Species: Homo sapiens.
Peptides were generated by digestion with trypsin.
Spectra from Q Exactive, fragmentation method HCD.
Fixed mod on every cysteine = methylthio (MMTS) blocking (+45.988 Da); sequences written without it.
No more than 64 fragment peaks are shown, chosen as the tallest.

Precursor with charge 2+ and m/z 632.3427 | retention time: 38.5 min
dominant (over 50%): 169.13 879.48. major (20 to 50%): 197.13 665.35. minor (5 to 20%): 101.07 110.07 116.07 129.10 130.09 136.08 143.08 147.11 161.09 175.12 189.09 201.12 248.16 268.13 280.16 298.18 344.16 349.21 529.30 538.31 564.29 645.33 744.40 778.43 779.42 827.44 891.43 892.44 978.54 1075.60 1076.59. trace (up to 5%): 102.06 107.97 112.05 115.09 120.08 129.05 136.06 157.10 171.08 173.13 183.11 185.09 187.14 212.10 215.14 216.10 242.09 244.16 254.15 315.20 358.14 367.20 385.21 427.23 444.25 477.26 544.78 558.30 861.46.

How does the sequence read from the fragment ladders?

The precursor, m/z 632.3427 with charge state 2+, has neutral mass 1262.671 Da.

Stepping through the y ions from the C-terminus, beginning from water plus a proton (19.018):
y1 147.11: +128.09 = K
y2 248.16: +101.05 = T
y3 349.21: +101.05 = T
y4 477.26: +128.05 = Q
y5 564.29: +87.03 = S
y6 665.35: +101.06 = T
y7 778.43: +113.08 = L/I
y8 879.48: +101.05 = T
y9 978.54: +99.06 = V
y10 1075.60: +97.06 = P
Taking the last y ion from MH+ leaves 188.08 = perhaps G + M, or S + T (order unknown)

We read the b series from the N-terminus, starting from a proton (1.007):
b2 189.09: +188.08 = perhaps S + T (order unknown)
b4 385.21: +196.12 = perhaps P + V (order unknown)

So far the sequence reads [188.08 Da]PVTLTSQTTK, with masses in place of the unread parts. I and L are not distinguished.

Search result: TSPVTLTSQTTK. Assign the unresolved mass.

TS accounts for the 188.08 gap (calc. 188.080).
Total: 1262.672 Da calculated, 1262.671 Da from the precursor.

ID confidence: very strong, 99%
Peak assignments: y8 at 879.48, y6 at 665.35, y7 at 778.43, int(PVT) at 298.18, y1-H2O at 129.10, a2 at 161.09, y5 at 564.29, y9 at 978.54, b2 at 189.09, y1 at 147.11, y10²⁺ at 538.31, y3 at 349.21, y10 at 1075.60, int(PVT-H2O) at 280.16, y10-H2O²⁺ at 529.30, immonium Q at 101.07, b3-H2O at 268.13, y2 at 248.16, y1-NH3 at 130.09, y4 at 477.26, b4 at 385.21, b2-H2O at 171.08, b4-H2O at 367.20